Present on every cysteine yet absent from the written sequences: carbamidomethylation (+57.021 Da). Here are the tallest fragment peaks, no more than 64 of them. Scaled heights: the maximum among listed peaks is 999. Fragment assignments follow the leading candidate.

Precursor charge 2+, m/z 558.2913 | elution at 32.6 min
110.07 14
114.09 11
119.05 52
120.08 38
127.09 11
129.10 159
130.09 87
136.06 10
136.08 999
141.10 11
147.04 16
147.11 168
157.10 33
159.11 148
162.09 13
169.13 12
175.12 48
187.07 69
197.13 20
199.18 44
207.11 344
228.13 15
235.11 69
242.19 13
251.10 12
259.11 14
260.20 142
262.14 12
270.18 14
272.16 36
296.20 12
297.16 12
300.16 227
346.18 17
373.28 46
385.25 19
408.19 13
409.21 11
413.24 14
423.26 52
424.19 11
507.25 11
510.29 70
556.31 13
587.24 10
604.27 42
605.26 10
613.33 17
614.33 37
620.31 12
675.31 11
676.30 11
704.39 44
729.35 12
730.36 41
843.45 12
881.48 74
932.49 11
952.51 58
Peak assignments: 129.10 -> y1-18, 130.09 -> y1-17, 136.08 -> Y immonium, 147.11 -> y1, 207.11 -> a2, 228.13 -> internal-NL, 235.11 -> b2, 242.19 -> y2-18, 251.10 -> internal-SY, 259.11 -> internal-GSN, 260.20 -> y2, 423.26 -> y3, 510.29 -> y4, 675.31 -> b7-18, 676.30 -> b7-17, 881.48 -> y8, 952.51 -> y9
Candidate peptides:
1. YAGSNLSYIK (prob. 99%)
PTMs: none; Molecular formula: C51H78N12O16; Calculated mass: 1114.5659 Da; Precursor mass error: +1.9 ppm; Backbone bonds with an ion: 6 of 9

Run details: Organism of origin: Phaeodactylum tricornutum. Conditions of this sample: strain: Pt1 CCMP2561; material: cells; time: 7 days. Proteolytic enzyme: trypsin. MS instrument: Q Exactive HF | fragmentation: HCD.